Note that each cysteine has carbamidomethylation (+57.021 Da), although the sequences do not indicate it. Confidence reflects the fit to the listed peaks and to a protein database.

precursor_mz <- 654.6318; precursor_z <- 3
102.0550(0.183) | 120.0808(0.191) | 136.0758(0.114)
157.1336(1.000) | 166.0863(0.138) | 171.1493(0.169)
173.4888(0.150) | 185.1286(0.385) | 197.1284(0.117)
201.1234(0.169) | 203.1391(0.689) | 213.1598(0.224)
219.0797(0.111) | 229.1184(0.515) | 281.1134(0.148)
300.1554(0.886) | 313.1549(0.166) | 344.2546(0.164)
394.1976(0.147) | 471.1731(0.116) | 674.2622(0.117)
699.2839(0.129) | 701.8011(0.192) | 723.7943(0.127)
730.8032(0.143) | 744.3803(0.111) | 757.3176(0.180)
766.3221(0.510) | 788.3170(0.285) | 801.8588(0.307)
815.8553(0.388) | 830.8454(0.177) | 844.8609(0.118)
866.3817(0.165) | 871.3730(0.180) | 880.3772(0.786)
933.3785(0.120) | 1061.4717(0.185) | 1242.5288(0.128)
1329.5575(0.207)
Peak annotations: 203.1391: y2 | 185.1286: b2 | 300.1554: b3 | 933.3785: b8 | 1061.4717: b9 | 701.8011: b12^2+ | 766.3221: b13^2+ | 815.8553: b14^2+ | 880.3772: b15^2+ | 757.3176: b13-H2O^2+ | 871.3730: b15-H2O^2+ | 157.1336: a2 | 201.1234: int. LD-CO | 219.0797: int. MS | 229.1184: int. LD | 471.1731: int. PEDE | 699.2839: int. PEDEVE | 102.0550: immonium E | 136.0758: immonium Y
Likeliest peptide: ALDMSYDHKPEDEVELA - secure
Calculated mass: 1960.8724 Da; Error: +0.6 ppm; Bonds covered: 8 of 16; Source protein: Protein phosphatase 1G (PPM1G, O15355); Protein positions: 359-375; Order taken from the database: A1-L2, M4-H8, P10-D12, L16-A17

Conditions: Sampled organism(s): Homo sapiens. Serum-free conditioned medium was reduced, alkylated and trypsin-digested. GAG-glycopeptides were enriched by SAX, desalted, and depolymerised with chondroitinase ABC and/or heparinase II/III. Samples were run by nanoLC C18 on an Orbitrap Fusion in positive mode with stepped-energy HCD (20–40%). Conditions of this sample: strain: SH-SY5Y; material: conditioned culture medium (secretome); genotype: wild type; medium: serum-free RPMI. The digest was prepared with trypsin. Fragment spectra were generated by HCD and measured on Orbitrap Fusion.